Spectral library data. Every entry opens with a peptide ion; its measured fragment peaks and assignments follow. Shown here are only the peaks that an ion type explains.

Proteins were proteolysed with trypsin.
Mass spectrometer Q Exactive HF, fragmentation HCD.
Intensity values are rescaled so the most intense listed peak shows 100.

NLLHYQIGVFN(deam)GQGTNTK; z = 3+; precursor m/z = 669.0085
120.081;100% [imm(F)],
129.102;25% [y1-H2O+],
130.086;7% [y1-NH3+],
136.076;27% [imm(Y)],
143.118;10% [internal IG-CO],
147.113;14% [y1+],
171.113;5% [internal IG],
200.139;12% [a2+],
228.134;9% [b2+],
248.161;4% [y2+],
251.151;3% [internal LH],
263.102;4% [internal FN(deam)],
362.204;6% [y3+],
385.202;3% [b6++],
463.255;4% [y4+],
478.278;10% [b4+],
484.227;11% [y9++],
520.273;16% [y5+],
542.272;4% [internal LHYQ],
630.323;5% [y6-H2O+],
631.309;5% [y6-NH3+],
641.338;10% [b5+],
648.333;4% [y6+],
705.353;18% [y7+],
769.399;25% [b6+],
802.370;6% [y8-H2O+],
803.352;9% [y8-NH3+],
820.379;47% [y8+],
882.485;9% [b7+],
922.479;5% [b8-NH3+],
939.504;30% [b8+],
949.433;8% [y9-H2O+],
950.421;4% [y9-NH3+],
967.447;25% [y9+],
1010.576;4% [a9+],
1038.572;13% [b9+],
1123.541;3% [y11+]
P(correct): 99%